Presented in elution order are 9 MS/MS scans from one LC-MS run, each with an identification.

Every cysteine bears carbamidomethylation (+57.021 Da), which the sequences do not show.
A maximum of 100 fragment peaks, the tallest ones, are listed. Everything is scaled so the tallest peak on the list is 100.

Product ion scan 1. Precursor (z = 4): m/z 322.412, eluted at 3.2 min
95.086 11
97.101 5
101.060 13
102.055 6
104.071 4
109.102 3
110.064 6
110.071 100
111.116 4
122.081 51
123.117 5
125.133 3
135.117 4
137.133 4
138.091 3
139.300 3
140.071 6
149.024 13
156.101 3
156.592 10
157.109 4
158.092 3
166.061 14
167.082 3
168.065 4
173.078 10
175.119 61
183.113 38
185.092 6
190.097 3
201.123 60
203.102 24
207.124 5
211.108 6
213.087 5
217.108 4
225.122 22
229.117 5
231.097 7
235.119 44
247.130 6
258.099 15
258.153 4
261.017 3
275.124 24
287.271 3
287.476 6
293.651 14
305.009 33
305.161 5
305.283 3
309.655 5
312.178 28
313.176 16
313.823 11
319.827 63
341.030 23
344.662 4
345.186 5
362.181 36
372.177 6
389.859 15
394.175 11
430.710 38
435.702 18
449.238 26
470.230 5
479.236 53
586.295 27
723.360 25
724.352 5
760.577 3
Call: TEVPHHHHHR (prob. 99%)
Mods: none
Formula: C55H79N23O14
Share of listed intensity explained: 64%
Protein match: Sarcoplasmic reticulum histidine-rich calcium-binding protein (HRC, P23327)
Annotation: 110.071 = immonium H | 319.827 = y7^3 | 175.119 = y1 | 201.123 = int(EV-CO) | 479.236 = y7^2 | 235.119 = int(PH) | 430.710 = y6^2 | 362.181 = y5^2 | 312.178 = y2 | 586.295 = y4 | 449.238 = y3 | 723.360 = y5 | 275.124 = int(HH) | 203.102 = a2 | 225.122 = y3^2 | 293.651 = y4^2 | 156.592 = y2^2 | 231.097 = b2 | 211.108 = int(EV-H2O) | 247.130 = int(HH-CO) | 102.055 = immonium E | 372.177 = int(PHH) | 287.476 = y6^3 | 207.124 = int(PH-CO) | 213.087 = b2-H2O | 229.117 = int(EV) | 157.109 = y1-H2O | 158.092 = y1-NH3

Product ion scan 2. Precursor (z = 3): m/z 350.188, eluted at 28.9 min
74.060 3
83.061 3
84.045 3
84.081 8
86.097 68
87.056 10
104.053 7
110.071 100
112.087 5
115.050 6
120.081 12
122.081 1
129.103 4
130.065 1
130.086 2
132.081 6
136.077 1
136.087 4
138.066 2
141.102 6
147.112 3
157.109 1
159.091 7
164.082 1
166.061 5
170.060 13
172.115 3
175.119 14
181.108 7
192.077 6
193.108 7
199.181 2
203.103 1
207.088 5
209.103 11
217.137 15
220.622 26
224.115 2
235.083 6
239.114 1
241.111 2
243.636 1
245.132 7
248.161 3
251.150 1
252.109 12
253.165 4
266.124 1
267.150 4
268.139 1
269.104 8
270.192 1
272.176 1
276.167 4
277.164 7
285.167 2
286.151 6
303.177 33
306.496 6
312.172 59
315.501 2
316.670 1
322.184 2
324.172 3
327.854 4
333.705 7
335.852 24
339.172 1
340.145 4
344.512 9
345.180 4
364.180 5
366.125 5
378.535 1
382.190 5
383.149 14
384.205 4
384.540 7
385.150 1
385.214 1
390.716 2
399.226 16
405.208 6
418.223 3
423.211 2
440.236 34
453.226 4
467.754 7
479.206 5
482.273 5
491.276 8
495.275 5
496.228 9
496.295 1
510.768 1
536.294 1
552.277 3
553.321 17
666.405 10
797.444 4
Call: (carb)-AHMLLHQR (prob. 99%)
Mods: carbamylation on the N-terminus
Formula: C44H73N17O11S
Share of listed intensity explained: 65%
Protein match: Zinc finger protein 467 (ZNF467, Q7Z7K2)
Annotation: 110.071 = immonium H | 86.097 = immonium L/I | 312.172 = y7^3 | 440.236 = y3 | 303.177 = y2 | 220.622 = y3^2 | 553.321 = y4 | 399.226 = y6^2 | 217.137 = int(ML-CO) | 383.149 = b3 | 175.119 = y1 | 252.109 = b2 | 87.056 = a1 | 666.405 = y5 | 344.512 = precursor-NH3^3 | 467.754 = y7^2 | 104.053 = immonium M | 277.164 = y4^2 | 245.132 = int(ML) | 333.705 = y5^2 | 192.077 = b3^2 | 286.151 = y2-NH3 | 115.050 = b1 | 495.275 = int(HMLL) | 112.087 = immonium R-NH3 | 382.190 = int(HML) | 797.444 = y6 | 84.045 = immonium Q-NH3 | 285.167 = y2-H2O | 423.211 = y3-NH3 | 224.115 = a2 | 390.716 = y6-NH3^2 | 536.294 = y4-NH3 | 251.150 = int(LH) | 157.109 = y1-H2O | 266.124 = int(HQ)

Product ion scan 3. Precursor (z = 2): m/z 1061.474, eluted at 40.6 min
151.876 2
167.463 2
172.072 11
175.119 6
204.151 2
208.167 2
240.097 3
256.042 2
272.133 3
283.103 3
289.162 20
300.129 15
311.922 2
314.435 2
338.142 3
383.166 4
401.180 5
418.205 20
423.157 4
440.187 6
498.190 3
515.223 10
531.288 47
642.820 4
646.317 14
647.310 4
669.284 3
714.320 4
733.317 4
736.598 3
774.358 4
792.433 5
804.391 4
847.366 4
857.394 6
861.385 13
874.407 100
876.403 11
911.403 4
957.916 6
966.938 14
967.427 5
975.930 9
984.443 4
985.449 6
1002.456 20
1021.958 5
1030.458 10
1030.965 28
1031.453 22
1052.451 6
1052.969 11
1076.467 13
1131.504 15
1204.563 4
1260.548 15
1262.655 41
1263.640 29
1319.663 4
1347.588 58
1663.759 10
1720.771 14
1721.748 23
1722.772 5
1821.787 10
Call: (ac)-ESEKMKSEEQPMDLENR (prob. 99%)
Mods: acetylation on the N-terminus
Formula: C85H140N24O35S2
Share of listed intensity explained: 50%
Protein match: Remodeling and spacing factor 1 (RSF1, Q96T23)
Annotation: 874.407 = y7 | 1347.588 = y11 | 531.288 = y4 | 1002.456 = y8 | 418.205 = y3 | 289.162 = y2 | 1131.504 = y9 | 1260.548 = y10 | 966.938 = y16-H2O^2 | 646.317 = y5 | 1052.969 = precursor-NH3^2 | 175.119 = y1 | 985.449 = y8-NH3 | 857.394 = y7-NH3 | 1052.451 = precursor-H2O^2 | 401.180 = y3-NH3 | 967.427 = y16-NH3^2 | 984.443 = y8-H2O | 272.133 = y2-NH3

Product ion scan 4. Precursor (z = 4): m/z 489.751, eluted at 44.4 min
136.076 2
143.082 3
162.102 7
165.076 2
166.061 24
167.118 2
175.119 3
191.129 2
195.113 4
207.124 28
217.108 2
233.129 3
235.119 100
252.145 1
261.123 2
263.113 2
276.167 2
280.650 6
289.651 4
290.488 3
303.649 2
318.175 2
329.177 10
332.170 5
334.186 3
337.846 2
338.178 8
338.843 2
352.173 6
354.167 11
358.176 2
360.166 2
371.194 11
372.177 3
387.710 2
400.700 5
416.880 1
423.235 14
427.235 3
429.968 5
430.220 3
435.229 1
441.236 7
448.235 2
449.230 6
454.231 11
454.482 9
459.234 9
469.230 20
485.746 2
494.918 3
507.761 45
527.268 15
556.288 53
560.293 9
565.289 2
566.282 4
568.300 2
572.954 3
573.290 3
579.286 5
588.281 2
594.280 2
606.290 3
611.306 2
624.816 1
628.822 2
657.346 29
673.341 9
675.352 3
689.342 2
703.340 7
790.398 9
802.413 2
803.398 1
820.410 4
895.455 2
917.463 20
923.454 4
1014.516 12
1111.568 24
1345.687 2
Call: (carb)-VPHPHPHPPPYPHFTR (prob. 99%)
Mods: carbamylation on the N-terminus
Formula: C93H126N28O20
Share of listed intensity explained: 80%
Protein match: Scaffold attachment factor B2 (SAFB2, Q14151)
Annotation: 235.119 = int(PH) | 556.288 = y9^2 | 507.761 = y8^2 | 657.346 = y5 | 207.124 = int(PH-CO) | 1111.568 = y9 | 917.463 = y7 | 469.230 = int(PHPH) | 527.268 = y13^3 | 423.235 = y3 | 1014.516 = y8 | 454.231 = y15^4 | 371.194 = y9^3 | 329.177 = y5^2 | 560.293 = y4 | 790.398 = y13^2 | 673.341 = y11^2 | 454.482 = y15^4 iso1 | 459.234 = y7^2 | 703.340 = int(PHPHPH) | 280.650 = y4^2 | 449.230 = y11^3 | 429.968 = y14^4 | 332.170 = int(PHP) | 566.282 = int(PHPHP) | 195.113 = int(PP) | 820.410 = y6 | 372.177 = int(HPH) | 233.129 = int(PY-CO) | 573.290 = y14^3 iso1 | 430.220 = y14^4 iso1 | 175.119 = y1 | 143.082 = b1 | 494.918 = y12^3 | 572.954 = y14^3 | 338.843 = y8^3 | 276.167 = y2 | 261.123 = int(PY) | 1345.687 = y11 | 689.342 = int(PHPPPY) | 167.118 = int(PP-CO) | 358.176 = int(PPY) | 611.306 = b5 | 136.076 = immonium Y | 416.880 = y10^3 | 624.816 = y10^2

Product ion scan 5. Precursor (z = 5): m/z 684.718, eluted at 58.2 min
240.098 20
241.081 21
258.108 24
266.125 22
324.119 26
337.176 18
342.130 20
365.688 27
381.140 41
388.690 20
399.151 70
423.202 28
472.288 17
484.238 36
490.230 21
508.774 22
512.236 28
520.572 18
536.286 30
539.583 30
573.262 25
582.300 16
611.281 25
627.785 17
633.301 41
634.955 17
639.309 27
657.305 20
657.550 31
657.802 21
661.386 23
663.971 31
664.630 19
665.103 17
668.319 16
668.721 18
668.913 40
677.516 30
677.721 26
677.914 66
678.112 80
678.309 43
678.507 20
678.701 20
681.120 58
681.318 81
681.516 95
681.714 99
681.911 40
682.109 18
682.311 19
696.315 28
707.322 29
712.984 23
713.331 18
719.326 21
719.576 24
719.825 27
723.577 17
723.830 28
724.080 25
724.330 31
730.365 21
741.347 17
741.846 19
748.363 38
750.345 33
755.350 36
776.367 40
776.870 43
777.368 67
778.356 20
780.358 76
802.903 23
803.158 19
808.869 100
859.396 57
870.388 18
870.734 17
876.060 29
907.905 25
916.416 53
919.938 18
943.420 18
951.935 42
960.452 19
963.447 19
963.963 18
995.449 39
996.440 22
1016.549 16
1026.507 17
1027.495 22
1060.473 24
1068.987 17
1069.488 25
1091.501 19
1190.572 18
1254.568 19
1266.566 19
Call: QETGIAGHPTYQFSANTGPAHYMTEGHLTM(ox)R (prob. 99%)
Mods: oxidation on M30
Formula: C147H219N43O48S2
Share of listed intensity explained: 65%
Protein match: Dual specificity tyrosine-phosphorylation-regulated kinase 1A (DYRK1A, Q13627)
Annotation: 808.869 = y14^2 | 681.714 = precursor-NH3^5 iso2 | 681.516 = precursor-NH3^5 iso1 | 681.318 = precursor-NH3^5 | 780.358 = y13^2 | 399.151 = b4-NH3 | 777.368 = y14-CH4SO^2 iso1 | 681.120 = precursor-H2O^5 | 859.396 = y7 | 916.416 = y16^2 | 776.870 = y14-CH4SO^2 | 951.935 = y17^2 | 633.301 = b12-H2O^2 | 681.911 = precursor-NH3^5 iso3 | 776.367 = b8-H2O | 995.449 = y18^2 | 748.363 = y13-CH4SO^2 | 750.345 = b14-H2O^2 | 724.330 = int(PTYQFS) | 663.971 = y18^3 | 539.583 = y14^3 | 536.286 = y4 | 876.060 = y23^3 | 707.322 = b13-NH3^2 | 696.315 = y11^2 | 423.202 = y3 | 512.236 = b5-NH3 | 639.309 = b7-H2O | 365.688 = y6^2 | 573.262 = y15^3 | 1069.488 = y19^2 iso1 | 611.281 = y16^3 | 907.905 = y16-NH3^2 | 258.108 = b2 | 1060.473 = y19-NH3^2 | 712.984 = y19^3 | 266.125 = int(AGH) | 1027.495 = y9-CH4SO | 490.230 = int(PTYQ) | 730.365 = y6 | 241.081 = b2-NH3 | 388.690 = b8-H2O^2 | 342.130 = b3-NH3 | 240.098 = b2-H2O | 963.447 = y18-CH4SO^2 | 1254.568 = y10 | 1266.566 = b12-NH3 | 1091.501 = y9 | 960.452 = y8 | 713.331 = y6-NH3 | 919.938 = y17-CH4SO^2 | 520.572 = y13^3 | 943.420 = y8-NH3 | 337.176 = y5^2 | 472.288 = y4-CH4SO | 634.955 = y17^3 | 1068.987 = y19^2 | 627.785 = y10^2

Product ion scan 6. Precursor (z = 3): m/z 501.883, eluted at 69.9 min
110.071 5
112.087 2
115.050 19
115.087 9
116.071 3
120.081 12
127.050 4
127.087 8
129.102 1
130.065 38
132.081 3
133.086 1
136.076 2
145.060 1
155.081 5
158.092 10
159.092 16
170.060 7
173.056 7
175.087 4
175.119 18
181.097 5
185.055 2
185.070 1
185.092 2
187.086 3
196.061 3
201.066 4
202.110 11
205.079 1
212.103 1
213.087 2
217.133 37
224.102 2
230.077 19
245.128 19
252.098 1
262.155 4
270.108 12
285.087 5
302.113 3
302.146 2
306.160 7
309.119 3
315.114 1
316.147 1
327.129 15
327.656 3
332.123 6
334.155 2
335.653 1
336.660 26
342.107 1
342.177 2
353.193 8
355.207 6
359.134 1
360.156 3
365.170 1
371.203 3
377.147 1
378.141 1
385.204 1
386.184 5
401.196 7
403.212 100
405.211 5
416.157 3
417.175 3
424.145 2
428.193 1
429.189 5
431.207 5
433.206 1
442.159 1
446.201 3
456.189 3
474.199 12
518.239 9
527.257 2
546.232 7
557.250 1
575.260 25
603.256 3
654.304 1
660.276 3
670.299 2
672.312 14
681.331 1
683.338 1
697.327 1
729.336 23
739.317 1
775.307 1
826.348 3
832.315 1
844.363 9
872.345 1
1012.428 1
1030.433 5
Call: GGDPFWDGPGDPMR (prob. 99%)
Mods: none
Formula: C66H90N18O21S
Share of listed intensity explained: 74%
Protein match: Serine/threonine-protein phosphatase 1 regulatory subunit 10 (PPP1R10, Q96QC0)
Annotation: 403.212 = y3 | 217.133 = int(PF-CO) | 336.660 = y6^2 | 575.260 = y5 | 729.336 = y7 | 115.050 = b2 | 230.077 = b3 | 245.128 = int(PF) | 175.119 = y1 | 159.092 = immonium W | 327.129 = b4 | 672.312 = y6 | 120.081 = immonium F | 474.199 = b5 | 270.108 = int(GDP) | 202.110 = y3^2 | 158.092 = y1-NH3 | 844.363 = y8 | 518.239 = y4 | 127.087 = int(GP-CO) | 546.232 = int(DPFW) | 306.160 = y2 | 173.056 = int(GD) | 386.184 = y3-NH3 | 431.207 = int(PFW) | 1030.433 = y9 | 155.081 = int(GP) | 446.201 = a5 | 327.656 = y6-H2O^2 | 660.276 = b6 | 826.348 = y8-H2O | 603.256 = int(PFWDG) | 417.175 = int(GDPF) | 302.113 = int(WD) | 309.119 = b4-H2O | 456.189 = b5-H2O | 360.156 = int(DPF) | 213.087 = int(DP) | 185.092 = int(DP-CO) | 112.087 = immonium R-NH3 | 334.155 = int(FW) | 359.134 = int(WDG) | 212.103 = int(GPG) | 1012.428 = y9-H2O | 557.250 = y5-H2O | 365.170 = y7^2 | 145.060 = int(GD-CO) | 385.204 = y3-H2O | 775.307 = b7 | 654.304 = y6-H2O

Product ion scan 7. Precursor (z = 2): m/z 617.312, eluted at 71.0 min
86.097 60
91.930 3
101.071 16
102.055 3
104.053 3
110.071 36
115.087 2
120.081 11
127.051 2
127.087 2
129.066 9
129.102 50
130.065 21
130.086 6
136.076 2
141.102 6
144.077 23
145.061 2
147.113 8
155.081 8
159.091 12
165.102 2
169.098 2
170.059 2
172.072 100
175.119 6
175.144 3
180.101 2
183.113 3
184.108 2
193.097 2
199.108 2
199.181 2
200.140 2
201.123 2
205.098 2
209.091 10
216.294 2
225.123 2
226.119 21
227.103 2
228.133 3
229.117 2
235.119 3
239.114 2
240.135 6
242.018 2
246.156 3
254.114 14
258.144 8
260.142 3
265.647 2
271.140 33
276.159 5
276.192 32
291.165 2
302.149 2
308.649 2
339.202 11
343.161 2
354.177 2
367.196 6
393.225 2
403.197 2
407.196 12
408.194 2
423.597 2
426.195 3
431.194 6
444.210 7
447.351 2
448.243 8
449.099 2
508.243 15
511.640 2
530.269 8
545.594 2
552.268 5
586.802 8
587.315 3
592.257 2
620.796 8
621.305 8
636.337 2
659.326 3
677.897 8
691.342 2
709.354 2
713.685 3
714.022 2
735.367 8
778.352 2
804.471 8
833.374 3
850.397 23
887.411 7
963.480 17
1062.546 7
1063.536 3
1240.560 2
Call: (carb)-QVLDNLTMEK (prob. 99%)
Mods: carbamylation on the N-terminus
Formula: C51H88N14O19S
Share of listed intensity explained: 55%
Protein match: Keratin, type I cytoskeletal 9 (KRT9, P35527)
Annotation: 172.072 = b1 | 86.097 = immonium L/I | 129.102 = y1-H2O | 271.140 = b2 | 144.077 = a1 | 850.397 = y7 | 963.480 = y8 | 101.071 = immonium Q | 508.243 = y4 | 254.114 = b2-NH3 | 407.196 = y3 | 735.367 = y6 | 147.113 = y1 | 258.144 = y2-H2O | 1062.546 = y9 | 444.210 = int(DNLT) | 367.196 = b3-NH3 | 130.086 = y1-NH3 | 276.159 = y2 | 104.053 = immonium M | 833.374 = y7-NH3 | 102.055 = immonium E | 228.133 = int(NL) | 343.161 = int(LDN) | 201.123 = int(LD-CO) | 229.117 = int(LD) | 709.354 = b6-NH3 | 200.140 = int(NL-CO)

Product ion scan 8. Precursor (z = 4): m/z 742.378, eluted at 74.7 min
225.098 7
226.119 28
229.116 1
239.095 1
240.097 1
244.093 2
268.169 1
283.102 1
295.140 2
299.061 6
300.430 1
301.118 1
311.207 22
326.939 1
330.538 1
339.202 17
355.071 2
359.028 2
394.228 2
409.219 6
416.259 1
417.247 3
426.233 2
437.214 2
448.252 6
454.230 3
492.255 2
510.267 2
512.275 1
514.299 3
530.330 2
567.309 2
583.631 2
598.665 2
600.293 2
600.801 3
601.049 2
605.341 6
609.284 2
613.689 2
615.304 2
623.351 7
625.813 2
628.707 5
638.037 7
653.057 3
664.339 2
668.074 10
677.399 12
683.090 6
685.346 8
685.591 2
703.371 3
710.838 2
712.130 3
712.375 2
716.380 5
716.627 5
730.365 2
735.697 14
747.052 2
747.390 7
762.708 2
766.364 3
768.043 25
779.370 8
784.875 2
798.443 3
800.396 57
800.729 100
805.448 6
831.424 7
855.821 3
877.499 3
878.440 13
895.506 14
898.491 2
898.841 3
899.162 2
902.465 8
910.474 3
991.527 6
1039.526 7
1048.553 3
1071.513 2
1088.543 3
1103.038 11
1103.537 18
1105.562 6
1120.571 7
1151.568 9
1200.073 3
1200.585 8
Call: DLPGAIPPPMSAAHQLQAMHAQSAELQR with an M+1 precursor (prob. 90%)
Mods: none
Formula: C127H205N39O39S2
Share of listed intensity explained: 55%
Protein match: Arginine-glutamic acid dipeptide repeats protein (RERE, Q9P2R6)
Annotation: 800.729 = y22^3 iso1 | 800.396 = y22^3 | 226.119 = int(PGA) | 768.043 = y21^3 | 1103.537 = y20^2 iso1 | 339.202 = int(LPGA) | 735.697 = y20^3 | 1103.038 = y20^2 | 1151.568 = y21^2 | 685.346 = y12^2 | 902.465 = y8 | 1200.585 = b13-H2O | 1039.526 = y9 | 831.424 = y7 | 454.230 = b5 | 1200.073 = y22^2 | 703.371 = y6 | 567.309 = b6 | 426.233 = a5 | 416.259 = y3 | 229.116 = b2

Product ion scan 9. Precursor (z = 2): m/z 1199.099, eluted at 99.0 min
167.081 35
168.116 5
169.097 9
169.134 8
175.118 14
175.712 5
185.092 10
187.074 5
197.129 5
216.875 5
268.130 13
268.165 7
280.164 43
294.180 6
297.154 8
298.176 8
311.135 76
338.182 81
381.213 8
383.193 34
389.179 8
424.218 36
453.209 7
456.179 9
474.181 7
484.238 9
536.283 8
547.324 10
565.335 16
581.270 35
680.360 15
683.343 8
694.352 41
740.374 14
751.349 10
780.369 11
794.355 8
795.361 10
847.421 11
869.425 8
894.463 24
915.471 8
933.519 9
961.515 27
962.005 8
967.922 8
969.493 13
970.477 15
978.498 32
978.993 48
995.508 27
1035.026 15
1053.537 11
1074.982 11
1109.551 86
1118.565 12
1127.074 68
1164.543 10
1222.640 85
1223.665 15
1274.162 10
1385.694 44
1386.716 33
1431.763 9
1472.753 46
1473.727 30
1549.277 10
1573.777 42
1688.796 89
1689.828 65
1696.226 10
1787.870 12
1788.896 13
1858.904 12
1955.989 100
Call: (carb)-TPSLPAVDTSYINTSLIQDYR (prob. 99%)
Mods: carbamylation on the N-terminus
Formula: C105H165N27O37
Share of listed intensity explained: 71%
Protein match: E3 SUMO-protein ligase PIAS1 (PIAS1, O75925)
Annotation: 1955.989 = y17 | 1688.796 = y14 | 1109.551 = y9 | 1222.640 = y10 | 338.182 = y2 | 311.135 = b3-H2O | 1127.074 = y20^2 | 978.993 = y17^2 iso1 | 1472.753 = y12 | 1385.694 = y11 | 280.164 = int(PSL-H2O) | 1573.777 = y13 | 694.352 = y5 | 424.218 = b4-H2O | 581.270 = y4 | 167.081 = int(PS-H2O) | 383.193 = int(PAVD) | 978.498 = y17^2 | 995.508 = y8 | 894.463 = y7 | 565.335 = int(PSLPAV) | 1035.026 = y18^2 | 175.118 = y1 | 969.493 = y17-H2O^2 | 1858.904 = y16 | 1118.565 = y20-NH3^2 | 1787.870 = y15 | 185.092 = int(PS) | 169.097 = int(PA) | 484.238 = int(PAVDT) | 298.176 = int(PSL) | 453.209 = y3 | 268.165 = int(PAV)

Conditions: The specimen is from Homo sapiens. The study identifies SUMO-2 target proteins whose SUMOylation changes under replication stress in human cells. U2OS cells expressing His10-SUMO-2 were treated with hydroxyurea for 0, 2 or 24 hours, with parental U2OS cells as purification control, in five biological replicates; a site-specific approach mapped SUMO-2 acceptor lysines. Cleaved with trypsin. Spectra were acquired by HCD fragmentation.